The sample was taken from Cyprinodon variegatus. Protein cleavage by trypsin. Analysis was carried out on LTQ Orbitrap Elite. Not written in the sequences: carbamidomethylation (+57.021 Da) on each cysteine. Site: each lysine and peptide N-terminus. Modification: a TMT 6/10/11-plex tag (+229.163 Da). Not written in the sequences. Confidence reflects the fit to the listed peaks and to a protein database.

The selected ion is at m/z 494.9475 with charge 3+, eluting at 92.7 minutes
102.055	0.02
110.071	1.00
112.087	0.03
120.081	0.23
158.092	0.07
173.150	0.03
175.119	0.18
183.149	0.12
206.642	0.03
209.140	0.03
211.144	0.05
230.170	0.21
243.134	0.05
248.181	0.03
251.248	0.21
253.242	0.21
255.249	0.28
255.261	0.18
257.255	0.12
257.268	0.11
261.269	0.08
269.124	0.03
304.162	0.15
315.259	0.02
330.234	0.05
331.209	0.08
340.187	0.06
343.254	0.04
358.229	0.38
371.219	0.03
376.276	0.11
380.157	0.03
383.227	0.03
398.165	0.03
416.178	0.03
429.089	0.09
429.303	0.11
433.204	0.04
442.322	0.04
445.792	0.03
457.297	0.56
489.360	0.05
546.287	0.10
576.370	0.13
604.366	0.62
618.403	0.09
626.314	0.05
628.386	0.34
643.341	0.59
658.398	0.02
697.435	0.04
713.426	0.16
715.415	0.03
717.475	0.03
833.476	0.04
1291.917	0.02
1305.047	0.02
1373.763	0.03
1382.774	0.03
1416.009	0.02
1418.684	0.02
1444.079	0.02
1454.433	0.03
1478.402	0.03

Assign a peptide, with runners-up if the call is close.
QVFHVPLEER
Confidence: 99%

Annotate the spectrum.
Imm-H at 110.071; b3 at 604.366; y5 at 643.341; b2 at 457.297; b1 at 358.229; Imm-F at 120.081; intact tag at 230.170; y1 at 175.119; y2 at 304.162; a3 at 576.370; PL-CO internal at 183.149; a2 at 429.303; y4 at 546.287; y1-NH3 at 158.092; PLE internal at 340.187; y5-NH3 at 626.314; LE internal at 243.134; PL internal at 211.144; a1 at 330.234; y3 at 433.204; y3-NH3 at 416.178; b4^2 at 371.219; Imm-R-NH3 at 112.087; Imm-E at 102.055